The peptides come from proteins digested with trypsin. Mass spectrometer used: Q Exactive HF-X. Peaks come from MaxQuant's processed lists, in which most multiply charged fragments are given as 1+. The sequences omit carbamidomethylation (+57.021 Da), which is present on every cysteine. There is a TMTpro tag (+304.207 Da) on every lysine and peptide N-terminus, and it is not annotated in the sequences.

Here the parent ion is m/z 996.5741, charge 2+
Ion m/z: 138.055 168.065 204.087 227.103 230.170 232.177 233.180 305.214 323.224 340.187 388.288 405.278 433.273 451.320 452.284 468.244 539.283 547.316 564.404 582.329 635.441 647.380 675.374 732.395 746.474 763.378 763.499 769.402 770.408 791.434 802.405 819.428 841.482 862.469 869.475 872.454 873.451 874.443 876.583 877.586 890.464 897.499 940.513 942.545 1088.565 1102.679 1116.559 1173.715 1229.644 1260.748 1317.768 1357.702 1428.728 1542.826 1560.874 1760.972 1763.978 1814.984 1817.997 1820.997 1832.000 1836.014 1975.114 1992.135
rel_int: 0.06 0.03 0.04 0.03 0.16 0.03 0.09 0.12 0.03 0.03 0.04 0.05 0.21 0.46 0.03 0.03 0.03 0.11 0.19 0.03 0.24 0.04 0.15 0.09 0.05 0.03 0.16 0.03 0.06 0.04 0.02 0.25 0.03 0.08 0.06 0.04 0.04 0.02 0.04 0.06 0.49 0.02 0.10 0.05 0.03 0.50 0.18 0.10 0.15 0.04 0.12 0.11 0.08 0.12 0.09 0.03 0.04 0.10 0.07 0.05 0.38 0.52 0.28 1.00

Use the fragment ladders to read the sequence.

The 2+ precursor at m/z 996.5741 corresponds to a neutral mass of 1991.134 Da.

y series, C-terminal residue first, counted from water plus a proton (19.018):
y1 451.320: +432.302 = K(+304.21)
y2 564.404: +113.084 = L/I
y3 635.441: +71.037 = A
y4 763.499: +128.058 = Q
y5 876.583: +113.084 = L/I
y7 1102.679: +226.096 = possibly E + P (order not shown)
y8 1173.715: +71.036 = A
y9 1260.748: +87.033 = S
y10 1317.768: +57.020 = G
From the last y ion to the intact peptide (MH+): 674.37 = a gap of unknown composition

From the N-terminus, the b series, with one proton (1.007) as its origin:
b1 433.273: +432.266 = Q with the terminal +304.21
b2 547.316: +114.043 = N
b3 675.374: +128.058 = Q
b4 732.395: +57.021 = G
b5 819.428: +87.033 = S
b6 890.464: +71.036 = A
b8 1116.559: +226.095 = possibly E + P (order not shown)
b9 1229.644: +113.085 = L/I
b10 1357.702: +128.058 = Q
b11 1428.728: +71.026 = A
Whole peptide (MH+, less water) minus the last b ion: 545.40 = possibly K(+304.21) + L/I (order not shown)

Sequence with mass gaps: QNQGSA<gap 226.095>LQALK. L is written for L/I.

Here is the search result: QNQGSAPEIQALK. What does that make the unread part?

226.095 Da is PE, whose residues add up to 226.095.
Peptide mass: 1991.130 Da (calculated).

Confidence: 99%
Ions assigned: {"1992.135": "precursor+", "1102.679": "y7+", "890.464": "b6+", "451.320": "y1+", "819.428": "b5+", "635.441": "y3+", "433.273": "b1+", "564.404": "y2+", "1116.559": "b8+", "763.499": "y4+", "1229.644": "b9+", "675.374": "b3+", "1317.768": "y10+", "305.214": "cleaved tag", "1357.702": "b10+", "547.316": "b2+", "1173.715": "y8+", "732.395": "b4+", "862.469": "a6+", "1428.728": "b11+", "405.278": "a1+", "746.474": "y4-NH3+", "876.583": "y5+", "1260.748": "y9+", "873.451": "b6-H2O+ M+1", "791.434": "a5+", "872.454": "b6-H2O+", "647.380": "a3+", "340.187": "int. PEI", "539.283": "int. PEIQA", "227.103": "int. PE", "468.244": "int. PEIQ", "1088.565": "a8+", "802.405": "b5-NH3+"}